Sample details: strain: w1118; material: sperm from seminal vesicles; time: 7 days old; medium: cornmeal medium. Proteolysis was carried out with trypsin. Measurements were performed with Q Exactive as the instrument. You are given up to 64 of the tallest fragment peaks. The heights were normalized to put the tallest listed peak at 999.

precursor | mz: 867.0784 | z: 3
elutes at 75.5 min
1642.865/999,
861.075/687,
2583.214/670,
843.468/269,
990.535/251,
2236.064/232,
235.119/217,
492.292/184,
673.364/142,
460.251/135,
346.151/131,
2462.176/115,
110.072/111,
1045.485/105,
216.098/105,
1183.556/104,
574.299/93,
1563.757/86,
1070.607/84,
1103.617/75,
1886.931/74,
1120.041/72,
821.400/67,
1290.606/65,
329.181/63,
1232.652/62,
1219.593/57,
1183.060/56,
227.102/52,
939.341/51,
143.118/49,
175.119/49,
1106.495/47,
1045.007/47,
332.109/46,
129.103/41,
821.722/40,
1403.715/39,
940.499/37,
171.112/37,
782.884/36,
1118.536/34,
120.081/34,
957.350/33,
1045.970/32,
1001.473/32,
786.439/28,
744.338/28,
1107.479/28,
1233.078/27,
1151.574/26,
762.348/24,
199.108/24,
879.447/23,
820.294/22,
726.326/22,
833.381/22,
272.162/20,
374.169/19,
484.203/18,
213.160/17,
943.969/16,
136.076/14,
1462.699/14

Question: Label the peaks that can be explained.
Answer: y1 (175.119), y4 (492.292), y9 (1070.607), y14 (1642.865), y15++ (879.447), y16 (1886.931), y16++ (943.969), y17++ (1001.473), y18++ (1045.007), y19 (2236.064), y19++ (1118.536), y20++ (1183.060), y21 (2462.176), b2 (235.119), b8 (957.350), y8-NH3 (940.499), b3-H2O (346.151), b8-H2O (939.341), b18-NH3++ (1045.970), precursor-H2O+++ (861.075), int IG-CO (143.118), int IG (171.112), int PE-CO (199.108), int PE (227.102), int SDE (332.109), int PEF (374.169), immonium H (110.072), immonium F (120.081), y20++ 13C (1183.556)

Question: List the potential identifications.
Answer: HPEFSDEDPAQFELPRPDIGFR, probability 99%
Likely co-fragmented peptide: SQIIALC(cam)LADEEELK/2 at m/z 866.44, with b2 (216.098), b3 (329.181), y6 (762.348), y9 (1106.495), y10 (1219.593), y12 (1403.715)